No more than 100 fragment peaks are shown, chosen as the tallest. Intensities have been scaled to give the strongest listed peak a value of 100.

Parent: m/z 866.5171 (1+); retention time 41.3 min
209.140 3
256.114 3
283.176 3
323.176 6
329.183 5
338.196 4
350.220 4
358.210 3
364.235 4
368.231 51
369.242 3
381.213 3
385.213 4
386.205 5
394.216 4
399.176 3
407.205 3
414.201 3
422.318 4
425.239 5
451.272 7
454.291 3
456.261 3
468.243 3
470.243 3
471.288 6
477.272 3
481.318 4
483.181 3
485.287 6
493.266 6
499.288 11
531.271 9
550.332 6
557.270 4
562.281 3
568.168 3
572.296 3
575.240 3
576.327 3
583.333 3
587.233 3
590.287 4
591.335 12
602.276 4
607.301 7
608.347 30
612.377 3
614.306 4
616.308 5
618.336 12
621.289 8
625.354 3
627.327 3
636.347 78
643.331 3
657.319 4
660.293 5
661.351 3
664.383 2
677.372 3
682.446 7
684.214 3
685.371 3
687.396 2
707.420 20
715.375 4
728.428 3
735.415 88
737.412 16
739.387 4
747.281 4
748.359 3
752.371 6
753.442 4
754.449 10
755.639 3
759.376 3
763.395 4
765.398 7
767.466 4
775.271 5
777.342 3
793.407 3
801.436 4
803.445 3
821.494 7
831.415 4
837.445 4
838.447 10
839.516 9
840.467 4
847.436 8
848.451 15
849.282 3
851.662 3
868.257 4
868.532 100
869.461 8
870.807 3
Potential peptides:
  GQSLIHVI [very likely]
Modified residues: none
Theoretical neutral mass: 865.5022 Da
Precursor error: +8.9 ppm
Share of listed intensity explained: 41%
Bonds covered: 4 of 7
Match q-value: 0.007
Source protein: Protein SLC31A2 (SLC31A2, O15432)
Residues: 95-102
Taxon: Homo sapiens
Residues whose order the peaks leave open: G1-L4
Fragment matches:
internal QSL 329.18
y3-H2O 350.22
a4 358.21
internal LIH 364.24
y3 368.23
b4 386.21
internal SLIH 451.27
a5 471.29
y4 481.32
b5 499.29
a6 608.35
b6-H2O 618.34
b6 636.35
a7 707.42
b7 735.42

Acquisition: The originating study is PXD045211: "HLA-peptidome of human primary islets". Origin (species): Homo sapiens. Sample details: material: pancreatic islets; clinical group: non-diabetic donor; treatment: none (untreated); extract: HLA class I-bound peptides (W6/32 immunoprecipitation). The analysis was done without digesting the sample with a protease. Instrument used: timsTOF SCP.